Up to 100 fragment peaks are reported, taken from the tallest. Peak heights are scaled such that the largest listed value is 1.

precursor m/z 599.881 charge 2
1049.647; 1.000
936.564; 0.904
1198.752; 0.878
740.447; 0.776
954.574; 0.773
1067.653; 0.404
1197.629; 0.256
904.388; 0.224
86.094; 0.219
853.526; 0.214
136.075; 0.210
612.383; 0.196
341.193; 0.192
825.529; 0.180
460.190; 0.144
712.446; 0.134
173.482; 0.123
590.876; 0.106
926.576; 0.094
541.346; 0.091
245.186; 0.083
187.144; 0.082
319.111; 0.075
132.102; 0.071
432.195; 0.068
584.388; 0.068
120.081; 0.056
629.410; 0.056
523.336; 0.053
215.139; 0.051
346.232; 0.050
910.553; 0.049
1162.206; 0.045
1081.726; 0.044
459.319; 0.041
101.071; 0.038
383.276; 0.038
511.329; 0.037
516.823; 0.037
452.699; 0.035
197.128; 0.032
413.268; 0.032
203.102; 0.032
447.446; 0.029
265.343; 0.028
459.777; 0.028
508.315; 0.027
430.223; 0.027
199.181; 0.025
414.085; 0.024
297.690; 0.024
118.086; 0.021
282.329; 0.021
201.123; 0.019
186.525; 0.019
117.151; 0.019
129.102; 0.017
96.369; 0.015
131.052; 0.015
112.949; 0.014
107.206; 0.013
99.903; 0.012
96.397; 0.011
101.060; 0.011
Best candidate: RLLGTAQLTLL (0.99)
Elemental formula: C54H99N15O15; Calculated mass: 1197.7445 Da; Share of listed intensity explained: 76%; Bond coverage: 7 of 10; Protein match: AP-5 complex subunit beta-1 (AP5B1, Q2VPB7); Species: Homo sapiens; Measured neutral mass: 1197.747 Da; Stretches of unproven order: R1-L3, G4-T5
Fragment annotation: y1+ 132.102, y2+ 245.186, y3+ 346.232, y4+ 459.319, b3+ 383.276, b5+ 541.346, b6+ 612.383, b7+ 740.447, b8+ 853.526, b9+ 954.574, b10+ 1067.653, b5-H2O+ 523.336, b6-H2O++ 297.690, b9-H2O+ 936.564, b10-H2O+ 1049.647, a6+ 584.388, a7+ 712.446, a8+ 825.529, a9+ 926.576, precursor-H2O++ 590.876, precursor+ 1198.752, internal LT-CO 187.144, internal LT-H2O 197.128, internal LT 215.139, imm L/I 86.094, imm Q 101.071

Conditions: Organism: Homo sapiens. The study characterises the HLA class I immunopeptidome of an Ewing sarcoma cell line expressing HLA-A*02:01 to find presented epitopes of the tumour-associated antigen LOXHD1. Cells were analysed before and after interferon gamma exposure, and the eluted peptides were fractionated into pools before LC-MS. Experimental condition: run type: fraction series; strain: SK-N-MC expressing HLA-A*02:01; material: cells; health: Ewing sarcoma; treatment: untreated; extract: HLA class I peptides (bb7.2 immunoprecipitation); fraction: 5. Prep note: protease digestion skipped. Spectra were acquired on Orbitrap Fusion.